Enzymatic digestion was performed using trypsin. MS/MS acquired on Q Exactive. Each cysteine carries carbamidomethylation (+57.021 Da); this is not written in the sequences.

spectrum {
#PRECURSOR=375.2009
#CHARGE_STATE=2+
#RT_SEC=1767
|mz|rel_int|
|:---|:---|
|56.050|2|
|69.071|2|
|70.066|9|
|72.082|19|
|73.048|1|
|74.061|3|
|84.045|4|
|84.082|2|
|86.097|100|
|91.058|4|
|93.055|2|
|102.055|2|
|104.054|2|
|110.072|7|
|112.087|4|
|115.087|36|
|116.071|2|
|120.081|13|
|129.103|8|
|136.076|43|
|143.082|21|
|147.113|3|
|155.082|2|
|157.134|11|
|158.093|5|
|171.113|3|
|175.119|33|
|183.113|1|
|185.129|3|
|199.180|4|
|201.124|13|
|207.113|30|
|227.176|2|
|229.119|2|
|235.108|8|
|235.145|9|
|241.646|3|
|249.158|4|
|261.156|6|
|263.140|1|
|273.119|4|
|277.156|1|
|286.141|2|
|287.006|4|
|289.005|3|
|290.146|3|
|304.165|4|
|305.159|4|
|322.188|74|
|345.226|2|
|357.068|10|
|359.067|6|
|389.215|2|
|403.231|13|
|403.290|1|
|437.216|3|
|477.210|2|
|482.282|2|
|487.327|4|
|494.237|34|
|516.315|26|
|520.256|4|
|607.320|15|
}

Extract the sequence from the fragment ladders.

The precursor, m/z 375.2009 with charge state 2+, has neutral mass 748.387 Da.

From a start of water plus a proton (19.018), the y ions read from the C-terminal end:
y1 175.119: +156.101 = R
y2 322.188: +147.069 = F
y3 437.216: +115.028 = D
y4 494.237: +57.021 = G
y5 607.320: +113.083 = L/I
Between the last y ion and the whole peptide (MH+): 142.07 = maybe A + A

Combined: <142.07>LGDFR. These steps give only the mass of each gap. L = Leu or Ile.

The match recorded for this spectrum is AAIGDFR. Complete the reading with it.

142.07: AA, 142.074 by calculation
The whole peptide comes to 748.387 Da, against 748.387 measured.

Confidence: 99%
Peak annotations:
- y(1), 175.119
- y(2), 322.188
- y(3), 437.216
- y(4), 494.237
- y(5), 607.320
- y(5)++, 304.165
- b(2), 143.082
- y(1)-NH3, 158.093
- y(2)-NH3, 305.159
- y(4)-NH3, 477.210
- a(2), 115.087
- AI-CO internal, 157.134
- IG internal, 171.113
- AI internal, 185.129
- IGD internal, 286.141
- immonium L/I, 86.097
- immonium R-NH3, 112.087
- immonium F, 120.081